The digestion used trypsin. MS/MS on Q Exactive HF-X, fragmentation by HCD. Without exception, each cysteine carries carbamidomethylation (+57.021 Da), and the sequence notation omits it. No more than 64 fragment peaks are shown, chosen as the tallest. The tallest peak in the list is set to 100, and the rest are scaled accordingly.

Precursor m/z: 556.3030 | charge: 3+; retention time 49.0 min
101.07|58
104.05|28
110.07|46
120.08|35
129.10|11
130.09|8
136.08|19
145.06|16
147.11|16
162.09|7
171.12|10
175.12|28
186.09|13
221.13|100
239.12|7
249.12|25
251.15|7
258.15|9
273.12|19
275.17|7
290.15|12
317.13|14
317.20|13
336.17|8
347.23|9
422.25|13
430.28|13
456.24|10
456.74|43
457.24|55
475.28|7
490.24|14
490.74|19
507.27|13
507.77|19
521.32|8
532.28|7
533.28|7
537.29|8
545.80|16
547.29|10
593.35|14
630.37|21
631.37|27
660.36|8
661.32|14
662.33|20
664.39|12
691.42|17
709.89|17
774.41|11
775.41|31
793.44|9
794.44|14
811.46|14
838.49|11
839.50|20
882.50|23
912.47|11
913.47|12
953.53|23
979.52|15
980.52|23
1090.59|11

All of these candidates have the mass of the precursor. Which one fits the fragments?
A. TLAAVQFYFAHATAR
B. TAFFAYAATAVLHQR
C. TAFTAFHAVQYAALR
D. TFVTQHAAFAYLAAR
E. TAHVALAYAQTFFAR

D, namely TFVTQHAAFAYLAAR. Matched b and y fragment ions: 1 for A, 1 for B, 3 for C, 12 for D and 2 for E.

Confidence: 99%
Labelled peaks: a(2) at 221.13, immonium Q at 101.07, immonium H at 110.07, immonium F at 120.08, y(1) at 175.12, b(2) at 249.12, y(8) at 882.50, y(9) at 953.53, immonium Y at 136.08, y(13)++ at 709.89, y(10)++ at 545.80, y(5) at 593.35, y(7) at 811.46, y(4) at 430.28, y(3) at 317.20, y(10) at 1090.59, y(10)-NH3++ at 537.29, y(12)++ at 660.36